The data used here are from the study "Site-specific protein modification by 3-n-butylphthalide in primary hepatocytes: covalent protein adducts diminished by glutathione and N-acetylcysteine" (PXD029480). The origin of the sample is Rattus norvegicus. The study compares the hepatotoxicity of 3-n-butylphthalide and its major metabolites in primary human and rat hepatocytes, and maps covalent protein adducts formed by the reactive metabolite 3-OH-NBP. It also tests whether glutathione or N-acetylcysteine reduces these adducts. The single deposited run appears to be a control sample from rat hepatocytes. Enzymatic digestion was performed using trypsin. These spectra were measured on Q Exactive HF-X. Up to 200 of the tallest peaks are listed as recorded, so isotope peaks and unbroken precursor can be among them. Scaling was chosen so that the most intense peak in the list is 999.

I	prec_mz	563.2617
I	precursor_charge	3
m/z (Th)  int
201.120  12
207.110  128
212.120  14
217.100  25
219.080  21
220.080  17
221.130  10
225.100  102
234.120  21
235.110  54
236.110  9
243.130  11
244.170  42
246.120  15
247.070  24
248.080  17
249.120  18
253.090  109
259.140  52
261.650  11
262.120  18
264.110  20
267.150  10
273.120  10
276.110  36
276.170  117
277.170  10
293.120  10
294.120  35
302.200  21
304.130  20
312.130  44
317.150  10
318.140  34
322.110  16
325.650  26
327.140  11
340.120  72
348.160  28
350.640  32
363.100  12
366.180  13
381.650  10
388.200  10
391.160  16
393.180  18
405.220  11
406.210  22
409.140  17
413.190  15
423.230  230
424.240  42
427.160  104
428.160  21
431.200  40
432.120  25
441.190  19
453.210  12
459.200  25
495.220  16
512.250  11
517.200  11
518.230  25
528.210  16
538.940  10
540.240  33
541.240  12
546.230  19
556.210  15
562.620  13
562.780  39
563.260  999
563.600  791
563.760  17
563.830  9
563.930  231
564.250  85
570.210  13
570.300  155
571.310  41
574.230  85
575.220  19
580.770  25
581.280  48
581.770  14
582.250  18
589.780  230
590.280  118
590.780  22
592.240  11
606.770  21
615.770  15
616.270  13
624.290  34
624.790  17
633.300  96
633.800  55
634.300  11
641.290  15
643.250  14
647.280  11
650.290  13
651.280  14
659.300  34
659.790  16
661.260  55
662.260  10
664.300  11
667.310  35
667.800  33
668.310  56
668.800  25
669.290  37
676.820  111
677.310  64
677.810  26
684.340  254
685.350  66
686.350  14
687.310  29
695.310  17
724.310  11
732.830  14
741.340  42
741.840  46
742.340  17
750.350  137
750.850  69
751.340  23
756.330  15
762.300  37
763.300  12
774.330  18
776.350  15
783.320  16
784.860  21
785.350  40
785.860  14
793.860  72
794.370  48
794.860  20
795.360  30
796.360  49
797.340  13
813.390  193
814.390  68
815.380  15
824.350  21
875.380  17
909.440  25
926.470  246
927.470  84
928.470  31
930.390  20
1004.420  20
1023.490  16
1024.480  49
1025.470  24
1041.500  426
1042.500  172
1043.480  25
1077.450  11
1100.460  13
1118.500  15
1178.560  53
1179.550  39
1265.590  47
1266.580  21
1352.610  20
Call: TSFSSHDLENFFTR, near certain
Mods: none; Molecular formula: C75H106N20O25; Mass error: -0.3 ppm; Share of listed intensity explained: 59%; Backbone bonds with an ion: 12 of 13; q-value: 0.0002; Neutral mass: 1686.763 Da; Termini: one end was not made by the enzyme; Order not shown by the fragments: T13-R14
Ions assigned: 563.26 prec 3+ | 1041.50 y8 | 684.34 y5 | 926.47 y7 | 423.23 y3 | 589.78 y9 2+ | 813.39 y6 | 1042.50 y8 13C | 570.30 y4 | 750.35 y12 2+ | 590.28 y9 2+ 13C | 276.17 y2 | 676.82 y11 2+ | 253.09 internal HD | 633.30 y10 2+ | 927.47 y7 13C | 793.86 y13 2+ | 750.85 y12 2+ 13C | 814.39 y6 13C | 668.31 y11-NH3 2+ | 633.80 y10 2+ 13C | 1178.56 y9 | 259.14 y2-NH3 | 796.36 y6-NH3 | 1024.48 y8-NH3 | 581.28 y9-NH3 2+ | 1265.59 y10 | 741.84 y12-NH3 2+ | 312.13 internal SSH | 741.34 y12-H2O 2+ | 785.35 y13-NH3 2+ | 762.30 b7 | 294.12 internal SSH-H2O | 667.31 y5-NH3 | 624.29 y10-H2O 2+ | 318.14 b3-H2O | 667.80 y11-H2O 2+ | 928.47 y7 13C2 | 795.36 y6-H2O | 580.77 y9-H2O 2+ | 909.44 y7-NH3 | 459.20 internal FSSH | 590.78 y9 2+ 13C2 | 406.21 y3-NH3 | 784.86 y13-H2O 2+ | 1352.61 y11 | 1004.42 b9 | 249.12 internal FT | 262.12 internal NF | 624.79 y10-H2O 2+ 13C | 875.38 b8 | 742.34 y12-NH3 2+ 13C | 495.22 internal HDLE | 391.16 internal ENF | 1023.49 y8-H2O | 212.12 y3 2+ | 1100.46 b10-H2O | 763.30 b7 13C | 453.21 internal SHDL | 405.22 y3-H2O | 647.28 b6 | 512.25 y8-H2O 2+ | 634.30 y10 2+ 13C2 | 381.65 b7 2+